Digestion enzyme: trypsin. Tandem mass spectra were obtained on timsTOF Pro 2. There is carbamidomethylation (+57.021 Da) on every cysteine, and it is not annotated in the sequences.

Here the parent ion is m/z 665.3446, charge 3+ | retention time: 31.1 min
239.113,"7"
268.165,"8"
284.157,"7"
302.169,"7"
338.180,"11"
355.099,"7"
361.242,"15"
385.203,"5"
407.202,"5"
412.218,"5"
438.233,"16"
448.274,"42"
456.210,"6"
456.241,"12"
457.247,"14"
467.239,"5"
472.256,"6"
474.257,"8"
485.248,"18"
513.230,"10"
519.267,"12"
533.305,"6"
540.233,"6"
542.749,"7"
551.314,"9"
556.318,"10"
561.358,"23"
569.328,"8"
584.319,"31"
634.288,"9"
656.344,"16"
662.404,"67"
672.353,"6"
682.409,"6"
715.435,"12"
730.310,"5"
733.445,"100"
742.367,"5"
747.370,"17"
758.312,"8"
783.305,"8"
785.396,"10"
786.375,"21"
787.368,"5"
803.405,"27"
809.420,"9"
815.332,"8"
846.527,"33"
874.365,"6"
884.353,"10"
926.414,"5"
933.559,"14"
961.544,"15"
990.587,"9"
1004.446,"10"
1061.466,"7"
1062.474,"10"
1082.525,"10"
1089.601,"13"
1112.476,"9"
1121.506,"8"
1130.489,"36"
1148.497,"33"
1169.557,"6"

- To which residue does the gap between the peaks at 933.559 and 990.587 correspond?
  The interval measures 57.028 and matches glycine (G), residue mass 57.021.

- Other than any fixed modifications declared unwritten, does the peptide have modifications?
  Yes, it is modified: dioxidation on W8.

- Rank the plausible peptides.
  FVTHVSDW[+31.9898]GSLATISTIK
ID confidence: 0.90

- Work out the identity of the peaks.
  int. TH at 239.11, int. TIS at 302.17, int. VTH at 338.18, y3+ at 361.24, y4+ at 448.27, b4-H2O+ at 467.24, b4+ at 485.25, y5+ at 561.36, b5+ at 584.32, y6+ at 662.40, y7-H2O+ at 715.44, y7+ at 733.45, b7+ at 786.38, y8+ at 846.53, y9+ at 933.56, y10+ at 990.59, b8+ at 1004.45, b9+ at 1061.47, b10-H2O+ at 1130.49, b10+ at 1148.50

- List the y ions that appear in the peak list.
  y3, y4, y5, y6, y7, y8, y9 and y10.

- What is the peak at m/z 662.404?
  That's y6+ at m/z 662.404, in other words the last 6 residues (TISTIK), charge 1+.

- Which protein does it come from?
  Protein CREG1 (Creg1, O88668), residues 61 to 78.